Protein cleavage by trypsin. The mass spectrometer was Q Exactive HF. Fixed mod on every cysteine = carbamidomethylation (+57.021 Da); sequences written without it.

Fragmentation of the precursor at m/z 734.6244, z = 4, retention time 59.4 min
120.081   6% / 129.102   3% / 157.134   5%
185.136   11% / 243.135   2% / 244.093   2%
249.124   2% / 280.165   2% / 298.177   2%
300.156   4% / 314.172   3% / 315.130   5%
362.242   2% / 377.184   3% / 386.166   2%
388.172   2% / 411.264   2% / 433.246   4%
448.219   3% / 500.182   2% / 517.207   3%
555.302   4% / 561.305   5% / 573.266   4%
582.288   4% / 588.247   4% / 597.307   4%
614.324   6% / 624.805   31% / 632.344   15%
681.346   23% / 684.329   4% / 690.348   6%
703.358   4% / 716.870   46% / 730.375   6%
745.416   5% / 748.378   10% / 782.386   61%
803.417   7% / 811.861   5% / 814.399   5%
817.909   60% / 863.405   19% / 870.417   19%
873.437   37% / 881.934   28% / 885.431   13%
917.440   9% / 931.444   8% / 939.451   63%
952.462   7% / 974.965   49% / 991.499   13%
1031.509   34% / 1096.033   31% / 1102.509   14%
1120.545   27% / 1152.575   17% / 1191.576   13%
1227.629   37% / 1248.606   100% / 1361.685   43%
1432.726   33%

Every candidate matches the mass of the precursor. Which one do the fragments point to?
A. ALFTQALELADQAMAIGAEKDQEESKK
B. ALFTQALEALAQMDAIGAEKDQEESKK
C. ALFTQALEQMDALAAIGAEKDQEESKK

Answer: A
Totals of matched b and y ions: 24 for A, 20 for B and 19 for C.

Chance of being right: 99%
Annotation:
120.081,F immonium
129.102,y(1)-H2O
157.134,a(2)
243.135,int(LE)
244.093,int(DQ)
249.124,int(FT)
300.156,int(LAD)
314.172,int(ALE)
315.130,int(ADQ)
362.242,y(3)
377.184,int(FTQ)
386.166,int(ADQA)
433.246,b(4)
448.219,int(FTQA)
561.305,b(5)
614.324,b(6)-H2O
624.805,y(11)++
632.344,b(6)
681.346,y(12)++
716.870,y(13)++
730.375,precursor-NH3++++
745.416,b(7)
748.378,y(6)
782.386,y(14)++
817.909,y(15)++
863.405,y(7)
873.437,y(16)-NH3++
881.934,y(16)++
939.451,y(17)++
974.965,y(18)++
991.499,y(8)
1031.509,y(19)++
1096.033,y(20)++
1120.545,y(9)
1152.575,y(21)++
1191.576,y(10)
1248.606,y(11)
1361.685,y(12)
1432.726,y(13)